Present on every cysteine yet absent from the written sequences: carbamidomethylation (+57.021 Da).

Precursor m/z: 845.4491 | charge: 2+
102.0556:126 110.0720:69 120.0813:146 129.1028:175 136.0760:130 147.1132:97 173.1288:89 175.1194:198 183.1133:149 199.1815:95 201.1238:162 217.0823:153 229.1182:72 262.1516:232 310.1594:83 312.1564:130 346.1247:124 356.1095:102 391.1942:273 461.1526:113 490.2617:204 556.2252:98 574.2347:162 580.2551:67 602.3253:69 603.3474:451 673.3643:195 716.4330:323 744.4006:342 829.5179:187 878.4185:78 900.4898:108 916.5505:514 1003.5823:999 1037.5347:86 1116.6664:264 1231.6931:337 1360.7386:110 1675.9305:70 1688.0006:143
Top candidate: LSEEDLSSLILVESR [high]
Elemental formula: C72H124N18O28; Monoisotopic mass: 1688.8832 Da; Explained intensity: 73%; Backbone bonds with an ion: 13 of 14; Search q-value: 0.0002; Protein match: Post-transcriptional regulator MKT1 (MKT1, Q587E3); Taxon: Trypanosoma brucei; Measured neutral mass: 1688.884 Da
What each peak is: 102.0556 -> imm E; 173.1288 -> a_2; 175.1194 -> y_1; 183.1133 -> b_2-18; 201.1238 -> b_2; 217.0823 -> int SE; 229.1182 -> int DL; 262.1516 -> y_2; 312.1564 -> b_3-18; 346.1247 -> int SEE; 391.1942 -> y_3; 461.1526 -> int SEED; 490.2617 -> y_4; 556.2252 -> b_5-18; 574.2347 -> b_5; 603.3474 -> y_5; 716.4330 -> y_6; 829.5179 -> y_7; 916.5505 -> y_8; 1003.5823 -> y_9; 1116.6664 -> y_10; 1231.6931 -> y_11; 1360.7386 -> y_12

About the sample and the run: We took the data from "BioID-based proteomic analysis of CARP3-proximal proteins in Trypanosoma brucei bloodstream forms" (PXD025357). Source organism: Trypanosoma brucei. Recorded for this sample: material: cells; time: bloodstream form. Protease for the digest: trypsin. The peptides were measured on Q Exactive. Fragment peaks have been charge-reduced to 1+ wherever their charge could be determined.